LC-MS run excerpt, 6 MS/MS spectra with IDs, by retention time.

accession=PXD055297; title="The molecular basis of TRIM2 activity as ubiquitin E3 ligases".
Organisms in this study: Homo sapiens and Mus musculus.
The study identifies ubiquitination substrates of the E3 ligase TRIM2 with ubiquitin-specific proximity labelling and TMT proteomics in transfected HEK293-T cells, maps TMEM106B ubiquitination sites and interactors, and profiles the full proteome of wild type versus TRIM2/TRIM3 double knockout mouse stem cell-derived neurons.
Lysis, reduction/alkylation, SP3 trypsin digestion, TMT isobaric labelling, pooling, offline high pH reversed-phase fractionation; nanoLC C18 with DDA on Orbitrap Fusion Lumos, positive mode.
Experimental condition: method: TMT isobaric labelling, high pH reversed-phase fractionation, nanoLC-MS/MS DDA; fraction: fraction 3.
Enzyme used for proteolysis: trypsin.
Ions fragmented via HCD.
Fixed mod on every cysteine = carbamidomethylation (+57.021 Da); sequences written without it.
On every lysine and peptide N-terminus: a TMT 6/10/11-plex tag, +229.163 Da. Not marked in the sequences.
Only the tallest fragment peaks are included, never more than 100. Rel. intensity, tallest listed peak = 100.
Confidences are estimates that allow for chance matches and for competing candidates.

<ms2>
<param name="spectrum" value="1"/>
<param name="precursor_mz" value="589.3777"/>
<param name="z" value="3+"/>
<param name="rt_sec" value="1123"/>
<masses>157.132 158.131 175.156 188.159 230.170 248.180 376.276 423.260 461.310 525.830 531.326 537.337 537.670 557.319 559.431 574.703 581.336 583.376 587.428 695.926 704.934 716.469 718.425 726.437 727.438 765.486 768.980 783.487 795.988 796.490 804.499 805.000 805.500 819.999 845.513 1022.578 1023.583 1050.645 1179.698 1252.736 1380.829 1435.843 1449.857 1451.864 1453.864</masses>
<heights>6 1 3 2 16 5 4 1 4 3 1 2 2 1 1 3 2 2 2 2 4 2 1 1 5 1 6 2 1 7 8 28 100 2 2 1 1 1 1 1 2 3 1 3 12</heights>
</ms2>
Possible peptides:
- KEESTKK (high, 90%)
Mods: only the fixed ones
Calculated monoisotopic mass: 1765.1121 Da
Matched intensity: 15%
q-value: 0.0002
Source protein: Microtubule-associated protein 1B (Map1b, P14873)
Precursor neutral mass: 1765.111 Da
Residues the ladder does not order: S4-K6
Explained peaks: tag ion = 230.170, y1 = 376.276, b3^2 = 423.260, y4^2 = 461.310, y5^2 = 525.830, a1 = 559.431, precursor-18^3 = 583.376, b1 = 587.428, b6^2 = 695.926, b2 = 716.469, b3 = 845.513, y6 = 1179.698

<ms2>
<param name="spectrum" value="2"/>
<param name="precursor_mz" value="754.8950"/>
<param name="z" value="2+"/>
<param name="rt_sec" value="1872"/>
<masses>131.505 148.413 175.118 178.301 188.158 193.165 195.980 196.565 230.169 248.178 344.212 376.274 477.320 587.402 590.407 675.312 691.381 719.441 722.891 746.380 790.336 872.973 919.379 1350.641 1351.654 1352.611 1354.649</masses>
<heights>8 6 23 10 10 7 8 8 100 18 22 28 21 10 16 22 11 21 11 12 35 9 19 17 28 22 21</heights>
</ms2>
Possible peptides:
- NSEDDELTK (very high, 99%)
Mods: only the fixed ones
Calculated monoisotopic mass: 1507.7772 Da
Matched intensity: 57%
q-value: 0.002
Source protein: Remodeling and spacing factor 1 (Rsf1, E9PWW9)
Precursor neutral mass: 1507.775 Da
Residues the ladder does not order: S2-D4
Explained peaks: tag ion = 230.169, b1 = 344.212, y1 = 376.274, y2 = 477.320, y3 = 590.407, b4 = 675.312, y4 = 719.441, precursor-17^2 = 746.380, b5 = 790.336, b6 = 919.379

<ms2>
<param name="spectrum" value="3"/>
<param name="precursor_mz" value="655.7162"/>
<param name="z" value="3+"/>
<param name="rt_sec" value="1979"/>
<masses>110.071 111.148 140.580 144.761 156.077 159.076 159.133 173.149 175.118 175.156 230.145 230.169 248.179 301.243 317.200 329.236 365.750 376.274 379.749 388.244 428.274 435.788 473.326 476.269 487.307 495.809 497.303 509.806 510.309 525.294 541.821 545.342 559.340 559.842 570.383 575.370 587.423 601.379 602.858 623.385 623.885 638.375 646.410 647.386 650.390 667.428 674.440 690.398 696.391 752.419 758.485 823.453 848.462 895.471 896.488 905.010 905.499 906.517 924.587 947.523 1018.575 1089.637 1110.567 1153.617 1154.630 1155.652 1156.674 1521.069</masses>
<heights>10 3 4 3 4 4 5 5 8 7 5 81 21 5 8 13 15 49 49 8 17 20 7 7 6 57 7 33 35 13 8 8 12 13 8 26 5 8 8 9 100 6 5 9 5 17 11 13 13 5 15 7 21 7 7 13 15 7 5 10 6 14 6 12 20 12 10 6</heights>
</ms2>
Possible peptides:
- KGNPYVSADAQK (very high, 99%)
Mods: only the fixed ones
Calculated monoisotopic mass: 1964.1300 Da
Matched intensity: 40%
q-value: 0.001
Source protein: Discoidin, CUB and LCCL domain-containing protein 1 (Dcbld1, Q9D4J3)
Precursor neutral mass: 1964.127 Da
Residues the ladder does not order: G2-N3, A10-Q11
Explained peaks: tag ion = 230.169, y1 = 376.274, b3^2 = 379.749, b4^2 = 428.274, y2-17 = 487.307, b5^2 = 509.806, b5^2+i = 510.309, b6^2 = 559.340, b6^2+i = 559.842, y3 = 575.370, b1 = 587.423, b7^2 = 602.858, b8^2 = 638.375, y4 = 690.398, b3 = 758.485, y6 = 848.462, y7 = 947.523

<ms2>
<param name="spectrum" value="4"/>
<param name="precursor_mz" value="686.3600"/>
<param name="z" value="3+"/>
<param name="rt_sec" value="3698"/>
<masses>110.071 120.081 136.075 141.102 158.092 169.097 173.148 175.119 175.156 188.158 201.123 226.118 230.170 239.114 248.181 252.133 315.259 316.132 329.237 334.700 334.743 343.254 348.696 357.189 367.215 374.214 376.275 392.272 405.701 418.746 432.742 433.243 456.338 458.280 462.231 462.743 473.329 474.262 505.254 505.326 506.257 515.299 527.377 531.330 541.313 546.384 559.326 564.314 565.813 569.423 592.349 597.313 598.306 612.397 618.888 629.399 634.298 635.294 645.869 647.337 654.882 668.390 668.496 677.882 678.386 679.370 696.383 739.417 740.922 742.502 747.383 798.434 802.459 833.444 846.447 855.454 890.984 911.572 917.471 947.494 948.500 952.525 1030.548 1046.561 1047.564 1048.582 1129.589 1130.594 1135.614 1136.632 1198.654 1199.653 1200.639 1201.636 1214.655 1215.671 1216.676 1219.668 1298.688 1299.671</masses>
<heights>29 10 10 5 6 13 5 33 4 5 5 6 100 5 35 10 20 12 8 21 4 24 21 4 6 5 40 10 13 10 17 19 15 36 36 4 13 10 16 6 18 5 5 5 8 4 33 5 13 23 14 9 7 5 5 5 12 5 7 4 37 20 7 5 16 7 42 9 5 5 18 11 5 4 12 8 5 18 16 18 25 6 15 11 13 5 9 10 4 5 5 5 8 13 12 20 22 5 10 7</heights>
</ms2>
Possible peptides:
- LDTHPAM(+15.99)VTVLEMGAAR (very high, 99%)
Mods: oxidation on M7
Calculated monoisotopic mass: 2056.0648 Da
Matched intensity: 45%
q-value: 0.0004
Precursor neutral mass: 2056.058 Da
Residues the ladder does not order: P5-A6, G14-A16
Explained peaks: imm. H = 110.071, y1-17 = 158.092, y1 = 175.119, tag ion = 230.170, a1 = 315.259, int PAM(+15.99) = 316.132, b1 = 343.254, b4^2 = 348.696, y4-17 = 357.189, y4 = 374.214, b6^2 = 432.742, b6^2+i = 433.243, b2 = 458.280, y5 = 505.254, b7^2 = 506.257, a3 = 531.330, b3-18 = 541.313, b3 = 559.326, y11^2 = 597.313, y6 = 634.298, a4 = 668.390, b4-18 = 678.386, b4 = 696.383, y7 = 747.383, b13-18^2 = 833.444, y8 = 846.447, y9 = 947.494, y10 = 1046.561, y10+i = 1047.564, y12-64 = 1200.639
Another precursor seems to contribute: LLIVQDASER (2+), giving b2 = 456.338, y4 = 462.231, b3 = 569.423, b6 = 911.572, y8 = 917.471, y9 = 1030.548

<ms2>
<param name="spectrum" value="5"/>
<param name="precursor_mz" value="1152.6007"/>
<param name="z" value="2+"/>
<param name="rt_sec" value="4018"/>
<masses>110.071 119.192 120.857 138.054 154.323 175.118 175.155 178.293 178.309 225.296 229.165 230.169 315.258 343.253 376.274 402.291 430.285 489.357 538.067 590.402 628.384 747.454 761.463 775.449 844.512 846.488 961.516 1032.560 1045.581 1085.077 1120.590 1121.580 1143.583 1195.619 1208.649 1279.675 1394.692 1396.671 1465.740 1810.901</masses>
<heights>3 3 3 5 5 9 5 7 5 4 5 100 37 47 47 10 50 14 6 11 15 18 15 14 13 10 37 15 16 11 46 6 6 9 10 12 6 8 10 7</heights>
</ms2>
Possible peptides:
- ISPTFADAYSNM(+15.99)GNTLK (very high, 99%)
Mods: oxidation on M12
Calculated monoisotopic mass: 2303.1873 Da
Matched intensity: 84%
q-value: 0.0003
Precursor neutral mass: 2303.187 Da
Residues the ladder does not order: P3-T4, S10-M12, G13-N14
Explained peaks: tag ion = 230.169, a1 = 315.258, b1 = 343.253, y1 = 376.274, a2 = 402.291, b2 = 430.285, y2 = 489.357, y3 = 590.402, b4 = 628.384, a5 = 747.454, y5 = 761.463, b5 = 775.449, b6 = 846.488, b7 = 961.516, b8 = 1032.560, y8-64 = 1045.581, precursor-64^2 = 1120.590, precursor-18^2 = 1143.583, b9 = 1195.619, y9-64 = 1208.649, y10-64 = 1279.675, y12-64 = 1465.740, y15-64 = 1810.901

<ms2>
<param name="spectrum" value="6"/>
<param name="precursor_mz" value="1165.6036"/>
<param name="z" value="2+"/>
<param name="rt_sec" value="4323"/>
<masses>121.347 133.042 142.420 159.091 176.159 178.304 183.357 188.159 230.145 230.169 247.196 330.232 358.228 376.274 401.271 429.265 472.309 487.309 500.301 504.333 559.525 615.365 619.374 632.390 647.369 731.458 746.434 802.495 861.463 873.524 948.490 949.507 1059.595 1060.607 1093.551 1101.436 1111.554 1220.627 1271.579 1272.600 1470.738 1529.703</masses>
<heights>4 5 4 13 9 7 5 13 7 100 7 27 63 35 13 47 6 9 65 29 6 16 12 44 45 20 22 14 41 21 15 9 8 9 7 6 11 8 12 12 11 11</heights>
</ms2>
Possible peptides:
- QAAFVDSYCWAAVQQK (very high, 99%)
Mods: only the fixed ones
Calculated monoisotopic mass: 2329.1931 Da
Matched intensity: 84%
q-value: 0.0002
Precursor neutral mass: 2329.193 Da
Residues the ladder does not order: none
Explained peaks: imm. C(cam) = 133.042, imm. W = 159.091, tag ion = 230.169, a1 = 330.232, b1 = 358.228, y1 = 376.274, a2 = 401.271, b2 = 429.265, a3 = 472.309, y2-17 = 487.309, b3 = 500.301, y2 = 504.333, y3-17 = 615.365, a4 = 619.374, y3 = 632.390, b4 = 647.369, y4 = 731.458, b5 = 746.434, y5 = 802.495, b6 = 861.463, y6 = 873.524, b7 = 948.490, b8-18 = 1093.551, b8 = 1111.554, b9 = 1271.579